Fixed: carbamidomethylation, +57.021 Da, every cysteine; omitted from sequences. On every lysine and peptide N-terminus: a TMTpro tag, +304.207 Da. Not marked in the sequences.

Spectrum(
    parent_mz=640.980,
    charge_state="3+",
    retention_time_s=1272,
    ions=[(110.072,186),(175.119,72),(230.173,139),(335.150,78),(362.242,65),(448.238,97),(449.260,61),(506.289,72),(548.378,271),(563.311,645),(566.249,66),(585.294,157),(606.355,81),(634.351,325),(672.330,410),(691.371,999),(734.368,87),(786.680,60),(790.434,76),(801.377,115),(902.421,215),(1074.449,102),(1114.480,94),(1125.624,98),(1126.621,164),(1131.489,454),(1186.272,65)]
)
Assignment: GSGGAGVGGDTESHLCR
Conf.: 99%
Theoretical neutral mass: 1919.9080 Da; Intensity explained: 83%; Cleavages seen: 15 of 16; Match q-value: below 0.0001; Protein: Voltage-dependent T-type calcium channel subunit alpha (Cacna1i, E9Q7P2); Protein positions: 1752-1768; Measured neutral mass: 1919.918 Da; Stretches of unproven order: G9-D10
Peaks accounted for: 110.072 immonium H, 175.119 y1, 335.150 y2, 362.242 b1, 448.238 y3, 449.260 b2, 506.289 b3, 563.311 b4, 566.249 y10++, 585.294 y4, 606.355 a5, 634.351 b5, 672.330 y5, 691.371 b6, 790.434 b7, 801.377 y6, 902.421 y7, 1074.449 y9, 1114.480 y10-NH3, 1131.489 y10

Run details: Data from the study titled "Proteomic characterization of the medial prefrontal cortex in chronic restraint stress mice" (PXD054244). The sample was obtained from Mus musculus. Sample details: material: medial prefrontal cortex. Enzymatic digestion was performed using trypsin. Data were collected on Orbitrap Fusion Lumos.